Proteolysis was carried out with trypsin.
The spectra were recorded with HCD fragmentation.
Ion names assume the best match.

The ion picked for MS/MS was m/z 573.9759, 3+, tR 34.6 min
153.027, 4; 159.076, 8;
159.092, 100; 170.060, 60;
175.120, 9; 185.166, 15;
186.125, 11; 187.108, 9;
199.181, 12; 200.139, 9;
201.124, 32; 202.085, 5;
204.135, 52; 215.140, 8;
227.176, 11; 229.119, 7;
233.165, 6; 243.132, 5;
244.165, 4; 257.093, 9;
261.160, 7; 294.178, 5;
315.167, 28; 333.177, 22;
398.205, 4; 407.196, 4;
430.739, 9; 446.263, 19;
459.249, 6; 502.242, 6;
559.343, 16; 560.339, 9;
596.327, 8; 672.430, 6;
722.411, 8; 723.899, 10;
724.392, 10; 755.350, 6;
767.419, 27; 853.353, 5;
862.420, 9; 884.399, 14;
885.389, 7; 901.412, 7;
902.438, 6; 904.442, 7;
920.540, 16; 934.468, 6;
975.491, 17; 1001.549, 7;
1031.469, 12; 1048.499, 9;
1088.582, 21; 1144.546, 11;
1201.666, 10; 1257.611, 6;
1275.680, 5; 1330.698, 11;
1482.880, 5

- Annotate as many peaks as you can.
  159.092: immonium W | 186.125: y2-H2O | 187.108: y2-NH3 | 199.181: LI-CO internal | 202.085: SN internal | 204.135: y2 | 227.176: LI internal | 233.165: FL-CO internal | 261.160: FL internal | 315.167: y3-H2O | 333.177: y3 | 446.263: y4 | 559.343: y5 | 672.430: y6 | 723.899: y12²⁺ | 755.350: b6-NH3 | 767.419: y13²⁺ | 884.399: b7-NH3 | 901.412: b7 | 1031.469: b8-NH3 | 1048.499: b8 | 1144.546: b9-NH3 | 1201.666: y10-H2O | 1257.611: b10-NH3

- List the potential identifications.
  WSNIRDEFLIIEGK - 99%